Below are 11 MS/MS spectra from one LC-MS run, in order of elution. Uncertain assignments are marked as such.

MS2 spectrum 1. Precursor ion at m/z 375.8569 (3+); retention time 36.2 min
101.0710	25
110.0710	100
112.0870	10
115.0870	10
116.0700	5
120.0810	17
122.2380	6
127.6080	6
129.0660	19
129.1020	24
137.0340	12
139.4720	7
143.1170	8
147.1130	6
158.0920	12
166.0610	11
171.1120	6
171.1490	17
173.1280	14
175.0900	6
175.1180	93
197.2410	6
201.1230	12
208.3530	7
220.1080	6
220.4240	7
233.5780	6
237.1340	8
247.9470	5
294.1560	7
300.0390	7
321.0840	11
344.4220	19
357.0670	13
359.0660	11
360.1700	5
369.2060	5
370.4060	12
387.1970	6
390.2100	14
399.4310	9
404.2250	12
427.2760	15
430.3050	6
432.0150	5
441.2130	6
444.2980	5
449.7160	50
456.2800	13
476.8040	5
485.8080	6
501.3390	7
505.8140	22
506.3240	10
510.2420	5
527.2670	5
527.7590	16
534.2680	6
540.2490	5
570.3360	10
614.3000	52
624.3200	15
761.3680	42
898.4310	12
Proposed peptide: AGVHFGH(+15.99)QTR, favoured
Assignments: 101.0710 [a2] | 110.0710 [immonium H] | 112.0870 [immonium R-NH3] | 120.0810 [immonium F] | 129.0660 [b2] | 158.0920 [y1-NH3] | 175.1180 [y1] | 237.1340 [int(VH)] | 294.1560 [int(GVH)] | 387.1970 [y3-NH3] | 404.2250 [y3] | 449.7160 [y7²⁺] | 527.7590 [y9²⁺] | 540.2490 [y4-NH3] | 614.3000 [y5] | 761.3680 [y6] | 898.4310 [y7]

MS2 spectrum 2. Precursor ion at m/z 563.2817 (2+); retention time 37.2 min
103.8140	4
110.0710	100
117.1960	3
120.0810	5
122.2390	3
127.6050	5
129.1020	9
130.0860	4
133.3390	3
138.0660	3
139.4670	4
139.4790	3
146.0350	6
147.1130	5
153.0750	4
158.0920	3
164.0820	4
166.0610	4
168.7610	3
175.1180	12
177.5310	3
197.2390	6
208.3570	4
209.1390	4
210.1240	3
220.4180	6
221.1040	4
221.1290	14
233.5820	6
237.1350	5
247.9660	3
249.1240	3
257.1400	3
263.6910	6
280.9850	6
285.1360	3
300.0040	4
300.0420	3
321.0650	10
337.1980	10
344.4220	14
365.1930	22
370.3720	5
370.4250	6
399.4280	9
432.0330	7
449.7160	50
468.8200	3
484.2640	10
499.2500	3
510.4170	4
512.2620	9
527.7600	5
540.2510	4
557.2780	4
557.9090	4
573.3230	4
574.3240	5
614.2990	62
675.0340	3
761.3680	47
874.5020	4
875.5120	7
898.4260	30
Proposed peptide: AGVHFGH(+15.99)QTR, favoured
Assignments: 110.0710 [immonium H] | 120.0810 [immonium F] | 158.0920 [y1-NH3] | 175.1180 [y1] | 209.1390 [int(VH-CO)] | 210.1240 [b3-H2O] | 237.1350 [int(VH)] | 257.1400 [int(HF-CO)] | 285.1360 [int(HF)] | 337.1980 [a4] | 365.1930 [b4] | 449.7160 [y7²⁺] | 484.2640 [a5] | 499.2500 [y8²⁺] | 512.2620 [b5] | 527.7600 [y9²⁺] | 540.2510 [y4-NH3] | 557.2780 [y4] | 614.2990 [y5] | 761.3680 [y6] | 898.4260 [y7]

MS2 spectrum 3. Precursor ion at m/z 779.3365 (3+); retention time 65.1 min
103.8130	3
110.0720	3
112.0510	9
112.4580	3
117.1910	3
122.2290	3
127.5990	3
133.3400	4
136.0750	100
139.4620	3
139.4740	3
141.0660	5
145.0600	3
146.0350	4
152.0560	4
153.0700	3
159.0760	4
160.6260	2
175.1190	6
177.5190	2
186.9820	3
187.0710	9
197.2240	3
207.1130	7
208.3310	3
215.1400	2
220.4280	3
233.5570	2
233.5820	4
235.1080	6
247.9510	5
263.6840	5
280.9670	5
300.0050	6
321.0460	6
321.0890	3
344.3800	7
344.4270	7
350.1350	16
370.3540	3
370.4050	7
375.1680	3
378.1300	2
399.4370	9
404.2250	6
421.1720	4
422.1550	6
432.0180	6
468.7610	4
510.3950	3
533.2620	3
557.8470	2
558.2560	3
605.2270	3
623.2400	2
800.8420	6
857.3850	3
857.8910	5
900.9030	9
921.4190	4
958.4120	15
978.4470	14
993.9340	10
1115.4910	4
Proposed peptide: ADYADSLTEN(-17.03)GTHGSDSVESAAR, favoured
Assignments: 110.0720 [immonium H] | 136.0750 [immonium Y] | 145.0600 [int(GS)] | 159.0760 [a2] | 175.1190 [y1] | 187.0710 [b2] | 207.1130 [int(YA-CO)] | 215.1400 [int(LT)] | 235.1080 [int(YA)] | 350.1350 [b3] | 404.2250 [y4] | 421.1720 [b4] | 533.2620 [y5] | 558.2560 [y11²⁺] | 605.2270 [b6-H2O] | 800.8420 [y16²⁺] | 857.3850 [y17²⁺] | 857.8910 [y17²⁺ iso1] | 900.9030 [y18²⁺] | 921.4190 [y9] | 958.4120 [y19²⁺] | 978.4470 [y10] | 993.9340 [y20²⁺] | 1115.4910 [y11]

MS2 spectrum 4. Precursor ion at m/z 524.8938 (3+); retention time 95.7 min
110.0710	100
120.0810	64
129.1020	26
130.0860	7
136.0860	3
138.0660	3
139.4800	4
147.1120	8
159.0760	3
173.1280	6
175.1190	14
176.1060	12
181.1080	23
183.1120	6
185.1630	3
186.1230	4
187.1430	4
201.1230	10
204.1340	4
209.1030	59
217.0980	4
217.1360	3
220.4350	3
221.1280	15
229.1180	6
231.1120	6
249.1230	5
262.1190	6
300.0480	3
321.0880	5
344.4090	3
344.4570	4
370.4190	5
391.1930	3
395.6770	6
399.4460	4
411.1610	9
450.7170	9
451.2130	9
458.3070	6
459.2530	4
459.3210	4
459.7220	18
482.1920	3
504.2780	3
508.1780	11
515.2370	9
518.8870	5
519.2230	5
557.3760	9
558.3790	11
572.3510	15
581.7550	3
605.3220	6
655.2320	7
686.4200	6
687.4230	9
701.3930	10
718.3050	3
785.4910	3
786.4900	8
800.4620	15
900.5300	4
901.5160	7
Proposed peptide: unassigned

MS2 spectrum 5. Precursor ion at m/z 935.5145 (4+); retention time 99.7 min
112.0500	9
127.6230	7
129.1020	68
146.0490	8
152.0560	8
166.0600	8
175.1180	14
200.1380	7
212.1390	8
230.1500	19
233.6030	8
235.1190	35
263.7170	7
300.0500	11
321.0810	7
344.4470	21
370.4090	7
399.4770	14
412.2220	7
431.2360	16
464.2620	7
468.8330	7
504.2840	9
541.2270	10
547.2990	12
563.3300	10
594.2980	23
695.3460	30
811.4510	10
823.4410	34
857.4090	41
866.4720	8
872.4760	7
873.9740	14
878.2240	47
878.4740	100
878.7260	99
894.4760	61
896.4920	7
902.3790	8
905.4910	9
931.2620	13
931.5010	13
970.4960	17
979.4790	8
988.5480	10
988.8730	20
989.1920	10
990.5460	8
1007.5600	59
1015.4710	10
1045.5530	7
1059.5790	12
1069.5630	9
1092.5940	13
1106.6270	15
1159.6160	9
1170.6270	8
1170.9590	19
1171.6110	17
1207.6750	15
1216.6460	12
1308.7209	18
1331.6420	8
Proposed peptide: TKPHVNVGTIGHVD(-18.01)HGKTTLTAAITTVLAKTYGGAAR, outside chance; or TKPHVNVGT(-18.01)IGHVDHGKTTLTAAITTVLAKTYGGAAR, outside chance
Same sequence; the site is what is uncertain.
Assignments under the best match: 175.1180 [y1] | 200.1380 [int(AK)] | 212.1390 [b2-H2O] | 230.1500 [b2] | 235.1190 [int(PH)] | 412.2220 [y8²⁺] | 431.2360 [y5] | 464.2620 [b4] | 504.2840 [y10²⁺] | 547.2990 [int(PHVNV)] | 563.3300 [b5] | 594.2980 [y6] | 695.3460 [y7] | 823.4410 [y8] | 878.2240 [y35⁴⁺] | 878.4740 [b26³⁺] | 894.4760 [y9] | 931.2620 [parent-NH3⁴⁺] | 988.5480 [y30³⁺] | 990.5460 [y20²⁺] | 1007.5600 [y10] | 1059.5790 [y32³⁺] | 1092.5940 [y33³⁺] | 1106.6270 [y11] | 1159.6160 [b23²⁺] | 1170.6270 [y35³⁺] | 1170.9590 [y35³⁺ iso1] | 1207.6750 [y12] | 1308.7209 [y13]

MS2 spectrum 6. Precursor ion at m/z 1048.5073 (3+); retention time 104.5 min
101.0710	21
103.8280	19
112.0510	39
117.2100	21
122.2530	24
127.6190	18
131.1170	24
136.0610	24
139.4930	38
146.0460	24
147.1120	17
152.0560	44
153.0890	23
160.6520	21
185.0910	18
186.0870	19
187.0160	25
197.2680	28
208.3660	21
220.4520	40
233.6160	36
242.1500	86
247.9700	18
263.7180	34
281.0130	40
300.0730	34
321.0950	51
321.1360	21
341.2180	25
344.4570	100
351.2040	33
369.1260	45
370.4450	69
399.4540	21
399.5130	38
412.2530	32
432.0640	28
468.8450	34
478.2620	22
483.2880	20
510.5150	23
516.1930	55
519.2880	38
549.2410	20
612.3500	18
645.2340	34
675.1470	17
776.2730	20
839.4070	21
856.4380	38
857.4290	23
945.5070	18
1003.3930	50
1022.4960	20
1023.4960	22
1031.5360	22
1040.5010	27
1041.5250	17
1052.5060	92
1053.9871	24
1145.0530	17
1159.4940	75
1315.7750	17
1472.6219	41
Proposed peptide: LQVAAGMANPSPPVGPALGQQGVNIMEFC(+119.00)K, uncertain
Assignments: 101.0710 [immonium Q] | 147.1120 [y1] | 242.1500 [b2] | 341.2180 [b3] | 351.2040 [int(PPVG)] | 369.1260 [y2] | 412.2530 [b4] | 478.2620 [int(PSPPV)] | 483.2880 [b5] | 516.1930 [y3] | 519.2880 [int(PPVGPA)] | 645.2340 [y4] | 776.2730 [y5] | 839.4070 [b9-NH3] | 856.4380 [b9] | 1003.3930 [y7] | 1022.4960 [b11-H2O] | 1023.4960 [b11-NH3] | 1040.5010 [b11] | 1052.5060 [y19²⁺] | 1159.4940 [y9] | 1472.6219 [y12]

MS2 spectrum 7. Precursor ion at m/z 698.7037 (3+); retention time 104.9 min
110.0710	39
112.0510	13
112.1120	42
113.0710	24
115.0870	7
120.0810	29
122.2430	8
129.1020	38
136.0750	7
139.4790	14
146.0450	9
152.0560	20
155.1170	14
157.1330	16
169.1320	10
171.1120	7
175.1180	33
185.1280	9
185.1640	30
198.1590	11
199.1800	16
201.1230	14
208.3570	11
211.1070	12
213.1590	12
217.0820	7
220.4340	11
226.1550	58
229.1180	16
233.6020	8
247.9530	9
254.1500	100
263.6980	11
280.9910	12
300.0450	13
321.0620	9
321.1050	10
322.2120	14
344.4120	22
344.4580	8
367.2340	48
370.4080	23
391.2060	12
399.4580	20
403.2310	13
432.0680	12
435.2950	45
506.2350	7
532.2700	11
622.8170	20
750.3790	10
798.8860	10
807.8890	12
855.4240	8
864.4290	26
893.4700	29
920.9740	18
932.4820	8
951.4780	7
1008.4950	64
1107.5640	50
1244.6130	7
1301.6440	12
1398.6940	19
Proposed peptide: (+26.02)-INIIDTPGHVDFTIEVER, probable
Mods: an acetaldehyde adduct on the N-terminus | Matched intensity: 58%
Assignments: 110.0710 [immonium H] | 112.1120 [a1] | 120.0810 [immonium F] | 175.1180 [y1] | 201.1230 [int(ID-CO)] | 217.0820 [int(DT)] | 226.1550 [a2] | 229.1180 [int(ID)] | 254.1500 [b2] | 367.2340 [b3] | 391.2060 [int(PGHV)] | 403.2310 [y3] | 506.2350 [int(PGHVD)] | 532.2700 [y4] | 622.8170 [y10²⁺] | 750.3790 [y13²⁺] | 798.8860 [y14-H2O²⁺] | 807.8890 [y14²⁺] | 855.4240 [y15-H2O²⁺] | 864.4290 [y15²⁺] | 893.4700 [y7] | 920.9740 [y16²⁺] | 951.4780 [b17-H2O²⁺] | 1008.4950 [y8] | 1107.5640 [y9] | 1244.6130 [y10] | 1301.6440 [y11] | 1398.6940 [y12]

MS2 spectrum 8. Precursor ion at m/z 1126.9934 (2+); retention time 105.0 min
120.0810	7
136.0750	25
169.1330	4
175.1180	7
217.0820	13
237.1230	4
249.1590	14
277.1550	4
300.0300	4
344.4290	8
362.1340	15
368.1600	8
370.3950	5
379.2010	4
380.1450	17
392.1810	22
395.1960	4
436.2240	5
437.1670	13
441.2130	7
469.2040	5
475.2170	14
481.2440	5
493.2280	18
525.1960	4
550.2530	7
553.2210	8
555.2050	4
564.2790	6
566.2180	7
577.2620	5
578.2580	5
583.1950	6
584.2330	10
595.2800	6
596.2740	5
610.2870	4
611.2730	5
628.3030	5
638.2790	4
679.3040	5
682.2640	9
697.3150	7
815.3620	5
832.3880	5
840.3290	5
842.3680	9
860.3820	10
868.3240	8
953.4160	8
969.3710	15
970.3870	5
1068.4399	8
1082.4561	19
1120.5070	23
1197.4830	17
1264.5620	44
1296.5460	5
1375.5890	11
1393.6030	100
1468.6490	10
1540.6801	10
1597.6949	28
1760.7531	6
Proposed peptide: LYDTYGFPVDLTADVC(+305.07)R, probable
Mods: glutathionylation on C16 | Matched intensity: 65%
Assignments: 120.0810 [immonium F] | 136.0750 [immonium Y] | 175.1180 [y1] | 217.0820 [int(DT)] | 249.1590 [a2] | 277.1550 [b2] | 362.1340 [int(YDT-H2O)] | 368.1600 [int(YGF)] | 380.1450 [int(YDT)] | 392.1810 [b3] | 437.1670 [int(DTYG)] | 469.2040 [int(TYGF)] | 475.2170 [b4-H2O] | 493.2280 [b4] | 583.1950 [y2] | 638.2790 [b5-H2O] | 682.2640 [y3] | 697.3150 [y10²⁺] | 832.3880 [a7] | 842.3680 [b7-H2O] | 860.3820 [b7] | 868.3240 [y5] | 969.3710 [y6] | 1082.4561 [y7] | 1197.4830 [y8] | 1296.5460 [y9] | 1375.5890 [y10-H2O] | 1393.6030 [y10] | 1540.6801 [y11] | 1597.6949 [y12] | 1760.7531 [y13]

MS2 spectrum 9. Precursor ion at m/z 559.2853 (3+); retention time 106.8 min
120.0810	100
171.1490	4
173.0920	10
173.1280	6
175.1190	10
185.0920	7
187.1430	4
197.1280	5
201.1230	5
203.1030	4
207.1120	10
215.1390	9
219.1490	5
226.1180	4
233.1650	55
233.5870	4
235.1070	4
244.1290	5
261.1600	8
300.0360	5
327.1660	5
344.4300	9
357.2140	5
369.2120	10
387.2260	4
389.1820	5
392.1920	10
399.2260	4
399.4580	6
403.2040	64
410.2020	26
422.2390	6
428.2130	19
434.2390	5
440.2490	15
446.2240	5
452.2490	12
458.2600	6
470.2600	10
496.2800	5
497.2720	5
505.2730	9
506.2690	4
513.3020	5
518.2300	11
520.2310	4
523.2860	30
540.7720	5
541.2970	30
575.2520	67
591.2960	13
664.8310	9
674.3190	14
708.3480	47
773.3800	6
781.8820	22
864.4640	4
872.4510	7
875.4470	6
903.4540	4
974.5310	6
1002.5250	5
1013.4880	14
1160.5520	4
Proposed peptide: unknown

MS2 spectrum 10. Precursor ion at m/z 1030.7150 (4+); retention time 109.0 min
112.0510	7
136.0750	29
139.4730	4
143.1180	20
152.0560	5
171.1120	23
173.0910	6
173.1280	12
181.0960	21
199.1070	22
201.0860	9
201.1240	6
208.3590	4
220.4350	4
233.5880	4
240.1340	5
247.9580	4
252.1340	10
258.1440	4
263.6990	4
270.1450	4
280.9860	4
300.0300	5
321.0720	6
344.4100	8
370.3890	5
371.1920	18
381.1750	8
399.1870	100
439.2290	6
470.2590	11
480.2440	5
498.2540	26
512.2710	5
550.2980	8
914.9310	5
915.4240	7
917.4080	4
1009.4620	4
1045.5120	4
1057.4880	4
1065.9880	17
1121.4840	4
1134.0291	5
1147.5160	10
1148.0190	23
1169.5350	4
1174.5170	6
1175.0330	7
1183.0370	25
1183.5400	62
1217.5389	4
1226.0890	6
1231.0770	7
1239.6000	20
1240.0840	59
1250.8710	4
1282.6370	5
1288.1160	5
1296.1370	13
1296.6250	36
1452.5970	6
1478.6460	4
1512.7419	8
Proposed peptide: no confident match

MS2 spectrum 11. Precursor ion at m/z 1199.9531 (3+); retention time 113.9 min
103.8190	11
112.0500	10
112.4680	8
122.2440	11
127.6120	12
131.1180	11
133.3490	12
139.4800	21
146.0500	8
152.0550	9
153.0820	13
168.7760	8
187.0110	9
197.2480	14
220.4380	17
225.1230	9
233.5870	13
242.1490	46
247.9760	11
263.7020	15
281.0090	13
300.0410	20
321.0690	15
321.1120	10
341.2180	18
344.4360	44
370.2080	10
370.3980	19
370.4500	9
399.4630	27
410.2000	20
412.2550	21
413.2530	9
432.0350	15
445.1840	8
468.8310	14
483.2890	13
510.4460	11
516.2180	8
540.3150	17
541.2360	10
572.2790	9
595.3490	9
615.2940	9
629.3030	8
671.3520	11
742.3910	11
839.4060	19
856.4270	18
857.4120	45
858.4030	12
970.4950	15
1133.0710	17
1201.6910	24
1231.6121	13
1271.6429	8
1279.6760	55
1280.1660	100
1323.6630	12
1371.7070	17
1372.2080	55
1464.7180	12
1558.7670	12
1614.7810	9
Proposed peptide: LQVAAGMANPSPPVGPALGQQGVNIMEFCK(+42.05)AFNAK, outside chance
Assignments: 225.1230 [b2-NH3] | 242.1490 [b2] | 341.2180 [b3] | 370.2080 [int(QVAA)] | 412.2550 [b4] | 483.2890 [b5] | 540.3150 [b6] | 671.3520 [b7] | 742.3910 [b8] | 839.4060 [b9-NH3] | 856.4270 [b9] | 1133.0710 [y21²⁺] | 1279.6760 [y24²⁺] | 1371.7070 [y26²⁺] | 1372.2080 [y26²⁺ iso1]

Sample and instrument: A multicistronic plasmid carrying several genes relevant to a synthetic cell, forming a partial minimal genome, was expressed in the recombinant PURE cell-free system. The protease used was trypsin. Tandem mass spectra were obtained on Q Exactive.